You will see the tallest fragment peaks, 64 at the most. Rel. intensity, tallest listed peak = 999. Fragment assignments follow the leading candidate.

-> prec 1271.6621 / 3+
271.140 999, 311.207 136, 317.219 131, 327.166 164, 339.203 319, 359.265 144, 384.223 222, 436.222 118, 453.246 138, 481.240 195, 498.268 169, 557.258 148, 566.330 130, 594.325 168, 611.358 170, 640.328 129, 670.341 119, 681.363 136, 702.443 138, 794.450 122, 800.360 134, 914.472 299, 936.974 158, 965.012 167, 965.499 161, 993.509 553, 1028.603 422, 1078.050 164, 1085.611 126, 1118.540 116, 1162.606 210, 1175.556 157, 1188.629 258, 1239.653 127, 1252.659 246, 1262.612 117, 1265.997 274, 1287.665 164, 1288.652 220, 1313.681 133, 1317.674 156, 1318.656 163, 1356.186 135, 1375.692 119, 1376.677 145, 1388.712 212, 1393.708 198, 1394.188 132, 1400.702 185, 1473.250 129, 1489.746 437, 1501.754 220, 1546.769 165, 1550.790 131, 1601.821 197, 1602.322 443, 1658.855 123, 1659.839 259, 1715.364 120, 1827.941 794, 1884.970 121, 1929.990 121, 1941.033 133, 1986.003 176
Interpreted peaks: {"359.265": "y3 +VLK", "702.443": "y6 +TEI", "1028.603": "y9 +PTQ", "1188.629": "y10 +C(+57.02)", "1317.674": "y11 +E", "1388.712": "y12 +A", "1489.746": "y13 +T", "1659.839": "y15 +GI", "1827.941": "y17 +PA", "914.472": "y17(2+)", "1941.033": "y18 +L", "1287.665": "y23(2+)", "1356.186": "y24(2+) +H", "1473.250": "y26(2+) +FS", "1501.754": "y27(2+) +G", "1601.821": "y29(2+) +SL", "1715.364": "y31(2+) +NL", "1252.659": "y34(3+) +NVI", "271.140": "b3 +GNV", "384.223": "b4 +I", "498.268": "b5 +N", "611.358": "b6 +L", "1239.653": "b12", "1550.790": "b15 +PVD", "936.974": "b17(2+) +H(+57.02)Q", "1986.003": "b18 +L", "993.509": "b18(2+)", "1162.606": "b22(2+)", "481.240": "b5-17", "594.325": "b6-17", "681.363": "b7-17", "794.450": "b8-17", "1265.997": "prec-17(3+)", "327.166": "int(PTQ)", "339.203": "int(QLP)", "557.258": "int(PTQTE)", "670.341": "int(PTQTEI)", "1602.322": "y29(2+)+i"}
Candidate sequences:
#1 GNVINLSLGFSHPVDH(+57.02)QLPAGITAEC(+57.02)PTQTEIVLK: 0.70
Precursor neutral mass: 3811.964 Da

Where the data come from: Experimental condition: method: data-dependent acquisition. For digestion, trypsin was used. Acquired with HCD fragmentation.